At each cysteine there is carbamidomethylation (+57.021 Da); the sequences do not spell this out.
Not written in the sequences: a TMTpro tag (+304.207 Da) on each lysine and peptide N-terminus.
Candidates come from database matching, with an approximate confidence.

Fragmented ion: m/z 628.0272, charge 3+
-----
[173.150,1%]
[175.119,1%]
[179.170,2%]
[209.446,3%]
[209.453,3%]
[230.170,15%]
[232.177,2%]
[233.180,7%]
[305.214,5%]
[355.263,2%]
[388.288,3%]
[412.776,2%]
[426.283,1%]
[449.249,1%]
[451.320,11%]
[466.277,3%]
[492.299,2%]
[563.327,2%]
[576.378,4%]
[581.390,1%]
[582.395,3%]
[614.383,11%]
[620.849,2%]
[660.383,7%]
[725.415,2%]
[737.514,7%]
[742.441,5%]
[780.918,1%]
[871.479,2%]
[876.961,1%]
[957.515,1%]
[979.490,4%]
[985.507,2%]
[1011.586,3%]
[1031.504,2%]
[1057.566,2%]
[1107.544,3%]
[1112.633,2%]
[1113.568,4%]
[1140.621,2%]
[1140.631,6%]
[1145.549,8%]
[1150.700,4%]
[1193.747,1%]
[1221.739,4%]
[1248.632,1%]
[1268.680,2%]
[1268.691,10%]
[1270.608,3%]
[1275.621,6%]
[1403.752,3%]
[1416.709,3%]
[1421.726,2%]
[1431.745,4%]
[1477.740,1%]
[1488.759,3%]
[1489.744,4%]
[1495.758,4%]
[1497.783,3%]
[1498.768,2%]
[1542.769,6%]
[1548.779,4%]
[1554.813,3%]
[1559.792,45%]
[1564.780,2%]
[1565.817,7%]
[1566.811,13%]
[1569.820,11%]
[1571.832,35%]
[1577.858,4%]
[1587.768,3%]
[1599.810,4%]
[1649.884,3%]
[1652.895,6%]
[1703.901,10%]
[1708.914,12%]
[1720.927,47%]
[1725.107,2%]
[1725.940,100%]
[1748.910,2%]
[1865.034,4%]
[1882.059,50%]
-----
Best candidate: KNCEQYK (very likely)
Precursor error: -0.1 ppm | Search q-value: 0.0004 | Precursor neutral mass: 1881.060 Da
Labelled peaks: 305.214 whole tag, 426.283 b(2)^2+, 451.320 y(1), 614.383 y(2), 725.415 y(3)-NH3, 737.514 b(1), 742.441 y(3), 871.479 y(4), 1011.586 b(3), 1031.504 y(5), 1112.633 a(4), 1140.631 b(4), 1145.549 y(6), 1268.691 b(5), 1403.752 a(6), 1431.745 b(6), 1882.059 precursor

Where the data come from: The specimen is from Python bivittatus. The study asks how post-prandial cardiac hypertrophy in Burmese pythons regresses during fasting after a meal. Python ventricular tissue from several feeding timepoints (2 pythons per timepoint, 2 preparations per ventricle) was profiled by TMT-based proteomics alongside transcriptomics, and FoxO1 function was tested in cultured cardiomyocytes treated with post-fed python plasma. The sample: material: heart ventricle tissue; mixed: pooled feeding timepoints (TMT multiplex). Digestion of the proteins employed trypsin. Measured on Q Exactive HF-X. Peaks come from MaxQuant's processed lists, in which most multiply charged fragments are given as 1+.